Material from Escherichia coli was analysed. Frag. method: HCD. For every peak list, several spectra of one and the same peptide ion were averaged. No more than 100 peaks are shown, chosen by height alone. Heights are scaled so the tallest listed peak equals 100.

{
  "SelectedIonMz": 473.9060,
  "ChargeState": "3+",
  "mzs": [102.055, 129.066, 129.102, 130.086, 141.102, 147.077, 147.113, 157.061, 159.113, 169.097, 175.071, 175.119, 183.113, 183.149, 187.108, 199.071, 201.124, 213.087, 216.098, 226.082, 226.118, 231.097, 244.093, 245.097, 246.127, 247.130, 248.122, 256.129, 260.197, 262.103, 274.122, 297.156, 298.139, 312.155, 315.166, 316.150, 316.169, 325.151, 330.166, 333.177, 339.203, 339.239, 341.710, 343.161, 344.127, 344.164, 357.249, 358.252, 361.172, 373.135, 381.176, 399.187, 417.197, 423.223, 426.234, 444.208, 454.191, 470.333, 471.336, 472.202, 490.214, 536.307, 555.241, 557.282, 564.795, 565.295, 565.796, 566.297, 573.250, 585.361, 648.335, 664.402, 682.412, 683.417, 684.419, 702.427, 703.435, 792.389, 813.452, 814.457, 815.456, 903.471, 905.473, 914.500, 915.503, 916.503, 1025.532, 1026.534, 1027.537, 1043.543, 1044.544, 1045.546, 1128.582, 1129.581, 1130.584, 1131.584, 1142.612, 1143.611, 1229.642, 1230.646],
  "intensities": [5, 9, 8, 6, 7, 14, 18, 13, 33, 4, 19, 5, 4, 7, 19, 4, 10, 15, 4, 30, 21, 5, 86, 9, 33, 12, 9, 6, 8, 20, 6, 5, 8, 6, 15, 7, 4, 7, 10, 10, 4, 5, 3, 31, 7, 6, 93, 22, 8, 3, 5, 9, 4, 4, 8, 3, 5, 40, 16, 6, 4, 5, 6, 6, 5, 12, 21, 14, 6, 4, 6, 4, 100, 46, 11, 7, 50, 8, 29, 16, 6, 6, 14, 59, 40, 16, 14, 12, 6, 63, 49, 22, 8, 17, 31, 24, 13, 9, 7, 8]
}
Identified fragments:
- 682.41: y6
- 357.25: y3
- 244.09: b3-H2O
- 683.42: y6 iso1
- 470.33: y4
- 343.16: b4-H2O
- 358.25: y3 iso1
- 262.10: b3
- 175.07: b2
- 147.11: y1
- 471.34: y4 iso1
- 147.08: a2
- 157.06: b2-H2O
- 684.42: y6 iso2
- 330.17: int VET
- 333.18: a4
- 245.10: b3-H2O iso1
- 298.14: int SVE-H2O
- 129.10: y1-H2O
- 260.20: y2
- 361.17: b4
- 316.15: int SVE
- 312.16: int VET-H2O
- 344.16: b4-H2O iso1
- 130.09: y1-NH3
- 472.20: b5-H2O
- 573.25: b6-H2O
- 339.24: y3-H2O
- 102.06: Imm-E
- 536.31: int PDLPL
- 417.20: int SVET
- 490.21: b5
- 585.36: y5
- 664.40: y6-H2O
- 423.22: int PDLP
- 341.71: y6²⁺
Likeliest peptide: SSSVETM[+15.9949]PDLPLK - 0.99
Modified residues: oxidation on M7 | Chemical formula: C60H102N14O23S | Backbone bonds with an ion: 10 of 12 | Protein: Phosphoenolpyruvate synthase (ppsA, P23538) | Position in protein: 473-485 | Organism: Escherichia coli